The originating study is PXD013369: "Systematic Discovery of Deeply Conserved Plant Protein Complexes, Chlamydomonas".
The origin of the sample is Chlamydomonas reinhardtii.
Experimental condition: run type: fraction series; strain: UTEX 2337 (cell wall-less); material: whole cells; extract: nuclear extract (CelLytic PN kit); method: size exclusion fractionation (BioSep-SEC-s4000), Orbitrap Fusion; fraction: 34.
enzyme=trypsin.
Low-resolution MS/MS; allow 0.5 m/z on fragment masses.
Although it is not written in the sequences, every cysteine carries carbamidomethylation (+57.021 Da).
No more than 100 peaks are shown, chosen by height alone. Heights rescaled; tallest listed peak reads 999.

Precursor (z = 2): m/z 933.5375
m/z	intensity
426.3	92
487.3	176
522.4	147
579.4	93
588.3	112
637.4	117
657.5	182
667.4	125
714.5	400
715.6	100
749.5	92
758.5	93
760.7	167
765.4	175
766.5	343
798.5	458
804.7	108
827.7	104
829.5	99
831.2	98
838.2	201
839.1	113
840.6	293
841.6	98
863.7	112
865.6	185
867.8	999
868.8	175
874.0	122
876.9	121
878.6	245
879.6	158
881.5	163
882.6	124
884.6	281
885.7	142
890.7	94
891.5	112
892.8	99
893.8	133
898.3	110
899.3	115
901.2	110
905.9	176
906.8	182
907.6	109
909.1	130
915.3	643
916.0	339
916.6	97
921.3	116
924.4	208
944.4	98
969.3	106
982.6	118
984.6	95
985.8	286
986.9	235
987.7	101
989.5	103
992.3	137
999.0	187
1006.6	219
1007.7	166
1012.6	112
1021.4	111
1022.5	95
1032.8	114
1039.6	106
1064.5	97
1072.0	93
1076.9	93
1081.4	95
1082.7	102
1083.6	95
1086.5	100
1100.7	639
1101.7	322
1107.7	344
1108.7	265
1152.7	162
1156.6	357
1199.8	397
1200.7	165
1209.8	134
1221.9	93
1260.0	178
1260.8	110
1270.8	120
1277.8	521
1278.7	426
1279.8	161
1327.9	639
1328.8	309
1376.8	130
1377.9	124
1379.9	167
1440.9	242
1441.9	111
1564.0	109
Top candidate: QALLLGAVDTGLGGIAIAGR, firm
Modified residues: none | Chemical formula: C82H144N24O25 | Monoisotopic mass: 1865.0734 Da | Precursor mass error: -7.0 ppm | Intensity explained: 34% | Bond coverage: 12 of 19 | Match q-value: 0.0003 | Protein's organism: Chlamydomonas reinhardtii | Observed mass: 1865.060 Da | Order taken from the database: Q1-L4, G14-I15, A16-I17, A18-R20
Fragment matches:
- b4, 426.3
- y5, 487.3
- b5-NH3, 522.4
- b6-NH3, 579.4
- y7, 657.5
- b7, 667.4
- y8, 714.5
- y8 M+1, 715.6
- b8-NH3, 749.5
- b8, 766.5
- y9, 827.7
- b9, 881.5
- y10, 884.6
- y10 M+1, 885.7
- b10, 982.6
- y11, 985.8
- y12-H2O, 1082.7
- y12, 1100.7
- y12 M+1, 1101.7
- b12, 1152.7
- y13, 1199.8
- y13 M+1, 1200.7
- b13, 1209.8
- y14, 1270.8
- y15, 1327.9
- y15 M+1, 1328.8
- b15, 1379.9
- y16, 1440.9
- y16 M+1, 1441.9
- b17, 1564.0